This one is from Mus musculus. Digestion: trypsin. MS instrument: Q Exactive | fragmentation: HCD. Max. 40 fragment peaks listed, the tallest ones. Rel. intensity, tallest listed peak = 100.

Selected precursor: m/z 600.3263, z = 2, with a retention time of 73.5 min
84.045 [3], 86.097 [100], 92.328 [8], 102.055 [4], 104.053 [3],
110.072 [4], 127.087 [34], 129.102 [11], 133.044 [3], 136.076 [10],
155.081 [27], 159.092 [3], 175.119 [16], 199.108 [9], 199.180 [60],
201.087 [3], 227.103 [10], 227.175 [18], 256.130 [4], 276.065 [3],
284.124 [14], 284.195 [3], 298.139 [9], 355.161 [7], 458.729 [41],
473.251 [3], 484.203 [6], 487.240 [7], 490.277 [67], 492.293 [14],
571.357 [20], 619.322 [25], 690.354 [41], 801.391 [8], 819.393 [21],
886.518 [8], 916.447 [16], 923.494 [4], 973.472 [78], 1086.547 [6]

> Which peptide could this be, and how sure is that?
ILGPEAEPAFR
Assignment confidence: high
Other candidates: -

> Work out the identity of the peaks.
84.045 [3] Imm-E-18, 86.097 [100] Imm-L/I, 92.328 [8] ?, 102.055 [4] Imm-E, 104.053 [3] ?,
110.072 [4] ?, 127.087 [34] int. GP-28, 129.102 [11] ?, 133.044 [3] ?, 136.076 [10] ?,
155.081 [27] int. GP, 159.092 [3] ?, 175.119 [16] y1, 199.108 [9] int. PE-28, 199.180 [60] a2,
201.087 [3] int. EA, 227.103 [10] int. PE, 227.175 [18] b2, 256.130 [4] ?, 276.065 [3] ?,
284.124 [14] int. GPE, 284.195 [3] b3, 298.139 [9] int. PEA, 355.161 [7] int. GPEA, 458.729 [41] y8^2,
473.251 [3] y4-17, 484.203 [6] ?, 487.240 [7] y9^2, 490.277 [67] y4, 492.293 [14] ?,
571.357 [20] ?, 619.322 [25] y5, 690.354 [41] y6, 801.391 [8] y7-18, 819.393 [21] y7,
886.518 [8] ?, 916.447 [16] y8, 923.494 [4] ?, 973.472 [78] y9, 1086.547 [6] y10